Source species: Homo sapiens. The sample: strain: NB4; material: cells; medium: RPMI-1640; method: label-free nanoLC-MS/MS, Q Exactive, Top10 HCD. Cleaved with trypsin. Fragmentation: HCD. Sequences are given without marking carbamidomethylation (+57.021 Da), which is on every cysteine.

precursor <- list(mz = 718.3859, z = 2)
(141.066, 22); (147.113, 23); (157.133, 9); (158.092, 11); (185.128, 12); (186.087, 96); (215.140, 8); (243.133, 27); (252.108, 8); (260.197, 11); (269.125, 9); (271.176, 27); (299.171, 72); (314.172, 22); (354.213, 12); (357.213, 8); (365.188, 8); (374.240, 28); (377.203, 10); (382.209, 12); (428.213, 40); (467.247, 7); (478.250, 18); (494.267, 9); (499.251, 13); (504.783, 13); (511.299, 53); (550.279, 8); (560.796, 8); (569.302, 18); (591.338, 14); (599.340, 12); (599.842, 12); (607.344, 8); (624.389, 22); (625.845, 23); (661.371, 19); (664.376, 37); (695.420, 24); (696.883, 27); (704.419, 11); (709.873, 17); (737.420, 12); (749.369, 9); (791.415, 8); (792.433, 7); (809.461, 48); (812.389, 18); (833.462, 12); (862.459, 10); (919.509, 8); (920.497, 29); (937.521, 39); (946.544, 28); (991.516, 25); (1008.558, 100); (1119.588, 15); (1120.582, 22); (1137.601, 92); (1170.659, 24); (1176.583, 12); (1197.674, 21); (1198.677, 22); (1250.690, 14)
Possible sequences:
1. (carb)-AALEAQNALHNIK (secure)
Modifications: carbamylation on the N-terminus | Elemental formula: C61H102N20O20 | Precursor mass error: -0.5 ppm | Matched intensity: 72% | Organism: Homo sapiens
Ions assigned:
y1+ 147.113
y2+ 260.197
y3+ 374.240
y4+ 511.299
y5+ 624.389
y6+ 695.420
y7+ 809.461
y8+ 937.521
y9+ 1008.558
y9++ 504.783
y10+ 1137.601
y10++ 569.302
y11+ 1250.690
y11++ 625.845
y12++ 661.371
b2+ 186.087
b3+ 299.171
b4+ 428.213
b5+ 499.251
b8+ 812.389
b11+ 1176.583
y3-NH3+ 357.213
y4-NH3+ 494.267
y7-NH3+ 792.433
y8-NH3+ 920.497
y10-H2O+ 1119.588
y10-NH3+ 1120.582
y10-NH3++ 560.796
a2+ 158.092
a3+ 271.176
parent-NH3++ 709.873
int AL-CO 157.133
int AL 185.128
int LE-CO 215.140
int LE 243.133
int HN 252.108
int ALE 314.172